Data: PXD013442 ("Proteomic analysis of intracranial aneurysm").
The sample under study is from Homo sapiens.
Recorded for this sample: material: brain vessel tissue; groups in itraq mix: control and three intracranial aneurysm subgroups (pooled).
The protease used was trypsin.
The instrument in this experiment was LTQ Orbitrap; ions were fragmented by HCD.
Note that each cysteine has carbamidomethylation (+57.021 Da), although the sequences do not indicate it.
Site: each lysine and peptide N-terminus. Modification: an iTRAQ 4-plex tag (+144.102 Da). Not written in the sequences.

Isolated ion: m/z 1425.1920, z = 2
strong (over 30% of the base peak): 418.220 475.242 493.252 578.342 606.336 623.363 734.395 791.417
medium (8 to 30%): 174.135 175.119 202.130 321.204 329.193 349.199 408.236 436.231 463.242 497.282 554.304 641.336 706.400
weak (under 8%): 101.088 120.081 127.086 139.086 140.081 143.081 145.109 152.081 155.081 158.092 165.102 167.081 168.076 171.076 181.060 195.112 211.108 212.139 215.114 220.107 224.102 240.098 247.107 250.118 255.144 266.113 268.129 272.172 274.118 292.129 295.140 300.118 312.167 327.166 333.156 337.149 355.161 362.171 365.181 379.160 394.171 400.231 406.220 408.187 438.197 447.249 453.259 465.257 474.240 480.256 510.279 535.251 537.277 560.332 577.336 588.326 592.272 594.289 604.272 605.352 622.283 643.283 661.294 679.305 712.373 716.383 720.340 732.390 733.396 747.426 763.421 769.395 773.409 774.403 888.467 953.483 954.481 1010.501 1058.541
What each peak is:
y1 +R	175.119
y2 +P	272.172
y3 +G	329.193
y4 +A	400.231
y5 +P	497.282
y6 +G	554.304
y7 +S	641.336
y8 +A	712.373
y9 +G	769.395
y11 +PS	953.483
y12 +G	1010.501
b1 +G	202.130
b2 +F	349.199
b3 +S	436.231
b4 +G	493.252
b5 +L	606.336
b6 +Q	734.395
b7 +G	791.417
b8 +P	888.467
b10 +P(ox)G	1058.541
y1-NH3	158.092
y2-NH3	255.144
y3-NH3	312.167
y5-NH3	480.256
y6-NH3	537.277
b3-H2O	418.220
b4-H2O	475.242
b5-H2O	588.326
b6-H2O	716.383
b7-H2O	773.409
a1	174.135
a2	321.204
a3	408.236
a4	465.257
a5	578.342
a6	706.400
a7	763.421
internal GP-CO	127.086
internal P(ox)G-CO	143.081
internal GP	155.081
internal P(ox)G	171.076
internal PP(ox)	211.108
internal GPP(ox)	268.129
internal FSG-H2O	274.118
internal FSG	292.129
internal P(ox)GE	300.118
internal PP(ox)GS	355.161
internal PP(ox)GP	365.181
internal P(ox)GPP(ox)G	438.197
internal PP(ox)GPP(ox)G	535.251
immonium F	120.081
cleaved tag	145.109
y11 iso1	954.481
Proposed sequence: GFSGLQGPP(ox)GPP(ox)GSP(ox)GEQGPSGASGPAGPR (confidence 65%); something unlisted (confidence 35%)